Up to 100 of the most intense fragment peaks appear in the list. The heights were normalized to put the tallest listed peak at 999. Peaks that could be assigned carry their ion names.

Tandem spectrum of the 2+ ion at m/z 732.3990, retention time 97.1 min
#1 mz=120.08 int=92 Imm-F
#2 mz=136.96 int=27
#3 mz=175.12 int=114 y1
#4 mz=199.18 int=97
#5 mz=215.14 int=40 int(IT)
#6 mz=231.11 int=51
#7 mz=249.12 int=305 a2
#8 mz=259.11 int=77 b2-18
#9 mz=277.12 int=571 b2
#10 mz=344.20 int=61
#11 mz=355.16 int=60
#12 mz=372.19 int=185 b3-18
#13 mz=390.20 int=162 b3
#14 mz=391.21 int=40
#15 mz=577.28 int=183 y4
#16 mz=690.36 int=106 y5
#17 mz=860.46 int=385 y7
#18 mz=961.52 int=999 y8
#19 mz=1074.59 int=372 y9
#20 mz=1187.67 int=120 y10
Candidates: {"EFLITGILC(+57.02)ELR": "99%"}
Modified residues: carbamidomethylation on C9
Backbone bonds with an ion: 7 of 11
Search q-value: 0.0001
From protein: GPI-anchored micronemal antigen (PF3D7_0828800, Q8IBB9)
Neutral mass: 1462.783 Da
Stretches of unproven order: E1-F2, G6-I7, C9-L11

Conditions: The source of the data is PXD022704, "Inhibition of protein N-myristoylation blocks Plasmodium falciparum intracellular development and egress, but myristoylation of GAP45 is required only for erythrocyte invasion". Taxon: Plasmodium falciparum 3D7. Sample details: strain: 3D7; material: schizont-stage parasites (saponin-lysed infected erythrocytes); treatment: vehicle (DMSO); time: 11 hours labelling, 34 to 45 hours post-invasion; medium: RPMI 1640 with Albumax II; extract: YnMyr-labelled proteins, neutravidin enriched. Protein cleavage by trypsin. The experiment used Q Exactive as its mass spectrometer.